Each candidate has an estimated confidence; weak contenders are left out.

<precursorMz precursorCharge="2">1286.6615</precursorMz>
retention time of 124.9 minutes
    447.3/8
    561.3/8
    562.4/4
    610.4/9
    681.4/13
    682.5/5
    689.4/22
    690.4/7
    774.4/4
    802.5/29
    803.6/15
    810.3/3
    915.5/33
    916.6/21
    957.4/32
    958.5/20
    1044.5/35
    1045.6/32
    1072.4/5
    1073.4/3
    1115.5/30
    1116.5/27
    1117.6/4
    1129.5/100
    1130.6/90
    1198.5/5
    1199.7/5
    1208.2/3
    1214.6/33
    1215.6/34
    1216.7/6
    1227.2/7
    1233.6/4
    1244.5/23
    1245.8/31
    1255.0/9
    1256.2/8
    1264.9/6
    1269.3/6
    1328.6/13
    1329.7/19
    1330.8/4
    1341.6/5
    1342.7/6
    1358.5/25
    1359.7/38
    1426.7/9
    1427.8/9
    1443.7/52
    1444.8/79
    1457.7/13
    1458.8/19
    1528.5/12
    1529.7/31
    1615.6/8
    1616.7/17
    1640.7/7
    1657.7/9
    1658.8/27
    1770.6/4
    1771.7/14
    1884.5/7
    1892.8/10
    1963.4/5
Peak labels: 447.3 = y2 | 610.4 = y3 | 681.4 = y4 | 810.3 = y5 | 957.4 = y6 | 1072.4 = y7 | 1129.5 = y8 | 1244.5 = y9 | 1358.5 = y10 | 1457.7 = y11 | 1528.5 = y12 | 1657.7 = y13 | 561.3 = b3 | 689.4 = b4 | 802.5 = b5 | 915.5 = b6 | 1044.5 = b7 | 1115.5 = b8 | 1214.6 = b9 | 1328.6 = b10 | 1443.7 = b11 | 1615.6 = b13 | 1341.6 = y10-17 | 1640.7 = y13-17 | 1426.7 = b11-17 | 774.4 = a5 | 562.4 = b3+i | 682.5 = y4+i | 690.4 = b4+i | 803.6 = b5+i | 916.6 = b6+i | 958.5 = y6+i | 1073.4 = y7+i | 1130.6 = y8+i | 1427.8 = b11-17+i
Shortlist:
1) (tmt)-TTEQLIEAVNN(deam)GDFEAYAK(tmt) [high, 99%]
Modifications: a TMT 6/10/11-plex tag on the N-terminus, deamidation on N11 and a TMT 6/10/11-plex tag on K19 | Chemical formula: C108[13C]8H180N24[15N]2O39 | Calculated mass: 2571.3110 Da | Matched intensity: 61% | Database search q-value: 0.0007 | Source protein: Calcium/calmodulin-dependent protein kinase type II subunit beta (Camk2b, P28652) | Location: 417-435 | Precursor neutral mass: 2571.308 Da | Order taken from the database: T1-E3, A18-K19

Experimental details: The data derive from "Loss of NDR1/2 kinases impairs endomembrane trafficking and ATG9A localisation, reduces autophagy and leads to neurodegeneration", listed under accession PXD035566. Sampled organism(s): Mus musculus. The sample: strain: C57BL/6J background; material: hippocampus; time: postnatal day 20; extract: total proteome (phospho-enrichment flow-through), high-pH reversed-phase fraction; tmt mix: 5 control and 5 Ndr1/2 double knockout hippocampi; fraction: high-pH fraction 4. Digested with trypsin. How were the spectra acquired? On Orbitrap Eclipse, using CID. Fragment m/z values are accurate only to about 0.5.